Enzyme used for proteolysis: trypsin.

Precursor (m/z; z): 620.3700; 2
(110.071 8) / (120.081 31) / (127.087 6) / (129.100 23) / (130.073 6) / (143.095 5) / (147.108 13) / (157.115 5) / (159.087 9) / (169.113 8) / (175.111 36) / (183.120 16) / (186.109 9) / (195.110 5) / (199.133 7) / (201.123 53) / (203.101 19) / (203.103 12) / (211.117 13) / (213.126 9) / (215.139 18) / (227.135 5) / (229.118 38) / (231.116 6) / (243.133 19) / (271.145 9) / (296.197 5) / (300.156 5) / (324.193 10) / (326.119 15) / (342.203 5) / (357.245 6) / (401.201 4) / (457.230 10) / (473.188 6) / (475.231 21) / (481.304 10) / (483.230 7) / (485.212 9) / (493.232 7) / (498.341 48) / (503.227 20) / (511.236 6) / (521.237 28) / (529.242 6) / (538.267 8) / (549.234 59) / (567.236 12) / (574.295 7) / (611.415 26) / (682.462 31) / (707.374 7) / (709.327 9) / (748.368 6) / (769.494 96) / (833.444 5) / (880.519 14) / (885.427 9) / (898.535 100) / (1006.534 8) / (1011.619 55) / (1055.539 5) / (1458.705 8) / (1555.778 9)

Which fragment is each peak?
898.535,y8+
769.494,y7+
1011.619,y9+
201.123,a2+
498.341,y4+
229.118,b2+
682.462,y6+
243.133,int(IE)
215.139,int(IE-CO)
880.519,y8-H2O+
324.193,b3-H2O+
342.203,b3+
401.201,int(IESA)

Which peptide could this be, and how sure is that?
EVIESALPLLR
Confidence in the match: 0.99

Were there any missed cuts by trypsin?
Missed cleavages: none.

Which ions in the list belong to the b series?
b2 and b3.

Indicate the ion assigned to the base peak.
The m/z 898.535 peak is y8+, meaning the last 8 residues (ESALPLLR), charge 1+.

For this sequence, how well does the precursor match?
With a calculated m/z of 620.3690, the error comes to +1.6 ppm.